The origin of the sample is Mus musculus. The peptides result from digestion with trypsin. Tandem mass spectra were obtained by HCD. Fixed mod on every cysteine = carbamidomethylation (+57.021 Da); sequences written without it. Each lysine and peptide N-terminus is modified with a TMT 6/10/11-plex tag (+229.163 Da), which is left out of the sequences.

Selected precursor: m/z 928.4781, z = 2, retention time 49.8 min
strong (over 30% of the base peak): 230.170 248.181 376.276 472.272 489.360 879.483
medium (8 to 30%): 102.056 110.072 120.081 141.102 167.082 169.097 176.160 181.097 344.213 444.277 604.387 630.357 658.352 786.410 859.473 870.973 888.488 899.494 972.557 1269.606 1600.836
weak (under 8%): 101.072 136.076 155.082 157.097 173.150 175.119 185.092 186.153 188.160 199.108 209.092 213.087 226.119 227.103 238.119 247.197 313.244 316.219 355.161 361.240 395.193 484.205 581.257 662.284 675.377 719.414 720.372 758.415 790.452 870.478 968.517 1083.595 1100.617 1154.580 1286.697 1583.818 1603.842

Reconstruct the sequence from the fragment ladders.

The 2+ precursor at m/z 928.4781 corresponds to a neutral mass of 1854.942 Da.

Take water plus a proton (19.018) as the start and read the y series from the C-terminus:
y1 376.276: +357.258 = K(+229.16)
y2 489.360: +113.084 = L/I
y3 604.387: +115.027 = D
y4 719.414: +115.027 = D
y5 790.452: +71.038 = A
Last y ion to whole peptide (MH+): 1065.50 = residues left unassigned

b ladder from the N-terminus, baseline proton = 1.007:
b1 344.213: +343.206 = N with the terminal +229.16
b2 472.272: +128.059 = Q
b3 658.352: +186.080 = W
b4 786.410: +128.058 = Q
b5 899.494: +113.084 = L/I

From b 899.494, y 790.452 and the neutral mass: 167.01 = S(+79.97)

For the matched peptide, NQWQLS(ph)ADDLK, the calculated mass is 1854.928 Da. Caveat: nothing in these steps tells L from I.

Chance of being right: 0.99
Peaks accounted for: 101.07: Q immonium; 230.17: whole tag; 316.22: a1+; 344.21: b1+; 376.28: y1+; 444.28: a2+; 472.27: b2+; 489.36: y2+; 604.39: y3+; 630.36: a3+; 658.35: b3+; 719.41: y4+; 758.42: a4+; 786.41: b4+; 790.45: y5+; 859.47: y6-H3PO4+; 879.48: parent-H3PO4++; 899.49: b5+; 968.52: b6-H3PO4+; 972.56: y7-H3PO4+; 1100.62: y8-H3PO4+; 1154.58: b8-H3PO4+; 1269.61: b9-H3PO4+; 1286.70: y9-H3PO4+